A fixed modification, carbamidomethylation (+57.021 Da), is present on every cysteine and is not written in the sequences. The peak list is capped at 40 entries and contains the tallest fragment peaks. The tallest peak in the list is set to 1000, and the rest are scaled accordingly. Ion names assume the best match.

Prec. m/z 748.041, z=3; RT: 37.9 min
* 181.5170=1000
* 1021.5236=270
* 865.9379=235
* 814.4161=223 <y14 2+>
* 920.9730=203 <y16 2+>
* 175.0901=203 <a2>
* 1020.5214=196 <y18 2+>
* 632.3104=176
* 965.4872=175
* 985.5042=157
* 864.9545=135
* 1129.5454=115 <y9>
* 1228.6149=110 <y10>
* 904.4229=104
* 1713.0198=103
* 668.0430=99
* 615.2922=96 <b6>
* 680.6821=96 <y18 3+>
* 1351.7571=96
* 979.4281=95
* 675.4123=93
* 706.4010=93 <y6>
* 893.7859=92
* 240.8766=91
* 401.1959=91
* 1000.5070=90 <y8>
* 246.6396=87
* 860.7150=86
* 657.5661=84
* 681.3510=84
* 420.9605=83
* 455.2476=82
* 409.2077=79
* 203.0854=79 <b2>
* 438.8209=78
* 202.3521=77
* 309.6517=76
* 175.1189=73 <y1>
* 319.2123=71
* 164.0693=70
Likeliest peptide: AMAQNVAAEKVEMYGQAFKR - 0.90
Modifications: none
Matched intensity: 28%
Bonds covered: 8 of 19
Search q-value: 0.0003
Order not shown by the fragments: A1-M2, A3-Q4, N5-V6, A7-K10, M13-Y14, G15-K19

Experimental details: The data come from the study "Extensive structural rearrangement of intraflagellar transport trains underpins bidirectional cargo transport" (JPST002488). The specimen is from Chlamydomonas reinhardtii. Recorded for this sample: strain: CC-4422 (dhc1b-3, mt+); genotype: dhc1b-3 temperature-sensitive dynein-2 heavy chain mutant; material: cilia; treatment: 34 °C for 10 hours, in situ DSSO cross-linking; medium: Tris-acetate-phosphate (TAP); extract: DSSO cross-linked peptides, size exclusion chromatography fraction; fraction: SEC C4. Protein digestion was performed with trypsin. Which instrument? Orbitrap Eclipse.